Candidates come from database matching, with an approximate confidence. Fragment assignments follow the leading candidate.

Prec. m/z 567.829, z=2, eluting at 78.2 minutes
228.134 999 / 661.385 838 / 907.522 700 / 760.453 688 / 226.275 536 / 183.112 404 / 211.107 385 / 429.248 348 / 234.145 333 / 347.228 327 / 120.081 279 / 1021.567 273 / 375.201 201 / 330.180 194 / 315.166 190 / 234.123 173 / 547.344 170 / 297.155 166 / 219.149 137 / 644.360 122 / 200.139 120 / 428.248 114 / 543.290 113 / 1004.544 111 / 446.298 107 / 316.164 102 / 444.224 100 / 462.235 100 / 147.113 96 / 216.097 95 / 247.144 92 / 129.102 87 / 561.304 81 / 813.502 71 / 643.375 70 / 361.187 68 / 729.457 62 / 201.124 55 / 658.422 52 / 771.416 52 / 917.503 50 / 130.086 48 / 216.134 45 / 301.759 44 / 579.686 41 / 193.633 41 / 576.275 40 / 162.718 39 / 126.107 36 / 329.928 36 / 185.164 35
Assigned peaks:
120.081 → F immonium
129.102 → y1-H2O
130.086 → y1-NH3
147.113 → y1
183.112 → int(TV-H2O)
200.139 → a2
201.124 → int(TV)
211.107 → b2-NH3
216.097 → int(NT)
216.134 → y2-H2O
219.149 → int(FV-CO)
228.134 → b2
234.145 → y2
247.144 → int(FV)
297.155 → int(VNT-H2O)
315.166 → int(VNT)
347.228 → y3
361.187 → int(NFV)
375.201 → b3
428.248 → int(NTVL)
446.298 → y4
462.235 → int(FVNT)
547.344 → y5
643.375 → y6-H2O
644.360 → y6-NH3
661.385 → y6
760.453 → y7
907.522 → y8
1004.544 → y9-NH3
1021.567 → y9
Top candidate: LNFVNTVLSK
Probability: 0.99
Modified residues: none
Elemental formula: C52H87N13O15
Matched intensity: 77%
Bonds covered: 9 of 9
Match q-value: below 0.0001
From protein: glutamate--tRNA ligase (CHLRE_11g467547v5, A8JF35)
Organism: Chlamydomonas reinhardtii
Order taken from the database: none

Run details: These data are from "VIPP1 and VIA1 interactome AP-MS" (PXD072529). Organisms in this study: Synechocystis sp. PCC 6803 and Chlamydomonas reinhardtii. Digitonin lysis, anti-VIPP1 (Protein A Dynabeads) or anti-FLAG M2 immunoprecipitation, SDS-PAGE, in-gel reduction, alkylation and trypsin digestion; nano-LC C18 with Orbitrap Exploris 480 FAIMS DDA or Orbitrap Astral DIA. Sample details: extract: co-immunoprecipitation eluate, in-gel trypsin digest. enzyme=trypsin. The fragmentation method was HCD.